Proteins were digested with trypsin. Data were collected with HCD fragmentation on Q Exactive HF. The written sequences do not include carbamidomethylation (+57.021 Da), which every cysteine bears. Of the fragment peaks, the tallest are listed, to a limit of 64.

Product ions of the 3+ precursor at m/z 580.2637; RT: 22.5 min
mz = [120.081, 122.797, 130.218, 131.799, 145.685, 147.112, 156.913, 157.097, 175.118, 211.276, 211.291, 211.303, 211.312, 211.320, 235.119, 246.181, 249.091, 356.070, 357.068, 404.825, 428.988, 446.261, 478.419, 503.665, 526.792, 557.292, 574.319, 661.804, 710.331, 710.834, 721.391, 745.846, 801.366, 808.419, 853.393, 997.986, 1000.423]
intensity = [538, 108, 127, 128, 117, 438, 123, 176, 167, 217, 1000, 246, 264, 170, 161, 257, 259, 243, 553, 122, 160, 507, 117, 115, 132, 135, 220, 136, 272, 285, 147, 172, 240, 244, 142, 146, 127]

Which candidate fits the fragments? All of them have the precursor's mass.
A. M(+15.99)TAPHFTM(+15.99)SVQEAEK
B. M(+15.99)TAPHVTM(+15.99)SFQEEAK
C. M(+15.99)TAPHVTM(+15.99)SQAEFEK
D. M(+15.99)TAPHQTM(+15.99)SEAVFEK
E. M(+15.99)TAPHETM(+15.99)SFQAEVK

M(+15.99)TAPHETM(+15.99)SFQAEVK (E). b and y ions matched to peaks: 5 for A, 5 for B, 5 for C, 5 for D and 10 for E.

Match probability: 99%
Marked peaks:
- 147.11: y1
- 246.18: y2
- 446.26: y4
- 574.32: y5
- 721.39: y6
- 808.42: y7
- 661.80: y11++
- 710.33: y12++
- 745.85: y13++
- 249.09: b2
- 557.29: y5-NH3
- 120.08: immonium F
- 710.83: y12++ M+1